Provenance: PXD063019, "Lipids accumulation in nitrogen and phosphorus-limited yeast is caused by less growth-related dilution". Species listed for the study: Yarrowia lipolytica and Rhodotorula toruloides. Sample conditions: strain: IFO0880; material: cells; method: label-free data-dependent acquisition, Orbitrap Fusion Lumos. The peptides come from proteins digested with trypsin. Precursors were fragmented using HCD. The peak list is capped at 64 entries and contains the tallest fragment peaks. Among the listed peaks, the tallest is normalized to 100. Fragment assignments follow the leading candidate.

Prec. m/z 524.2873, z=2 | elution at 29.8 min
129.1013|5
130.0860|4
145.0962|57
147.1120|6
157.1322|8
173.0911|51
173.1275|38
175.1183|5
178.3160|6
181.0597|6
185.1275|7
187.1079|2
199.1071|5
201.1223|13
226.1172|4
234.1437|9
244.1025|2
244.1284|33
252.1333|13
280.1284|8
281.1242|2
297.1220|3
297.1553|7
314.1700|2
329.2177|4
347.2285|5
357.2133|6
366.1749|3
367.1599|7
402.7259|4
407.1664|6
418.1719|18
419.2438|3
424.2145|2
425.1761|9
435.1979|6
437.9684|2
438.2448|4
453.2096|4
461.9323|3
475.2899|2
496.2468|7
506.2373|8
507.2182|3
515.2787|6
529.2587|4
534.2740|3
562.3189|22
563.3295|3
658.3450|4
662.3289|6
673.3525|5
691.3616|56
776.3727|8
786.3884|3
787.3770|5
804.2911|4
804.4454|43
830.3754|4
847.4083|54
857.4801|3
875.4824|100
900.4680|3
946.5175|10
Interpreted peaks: y(1)+ +K at 147.11, y(2)+ +S at 234.14, y(3)+ +I at 347.23, y(4)+ +Q at 475.29, y(5)+ +S at 562.32, y(6)+ +E at 691.36, y(7)+ +L at 804.45, y(7)++ at 402.73, y(8)+ +A at 875.48, y(8)++ at 438.24, y(9)+ +A at 946.52, b(2)+ +TA at 173.09, b(3)+ +A at 244.13, b(4)+ +L at 357.21, y(1)-H2O+ at 129.10, y(1)-NH3+ at 130.09, y(3)-H2O+ at 329.22, y(6)-H2O+ at 673.35, b(3)-H2O+ at 226.12, a(2)+ at 145.10, parent-H2O++ at 515.28, int. AL-CO at 157.13, int. AL at 185.13, int. ALE at 314.17
Matches:
1. TAALESQISK | confident, 99%
Mods: none | Calculated monoisotopic mass: 1046.5608 Da | Error: -0.7 ppm | Intensity explained: 61% | Precursor neutral mass: 1046.560 Da | Order not shown by the fragments: none
Probable second peptide in the scan: TVANQDMIR (2+, m/z 524.27): y(1)+ at 175.12, b(2)+ at 201.12, y(3)+ at 419.24, y(5)+ at 662.33, y(6)+ at 776.37, y(7)+ at 847.41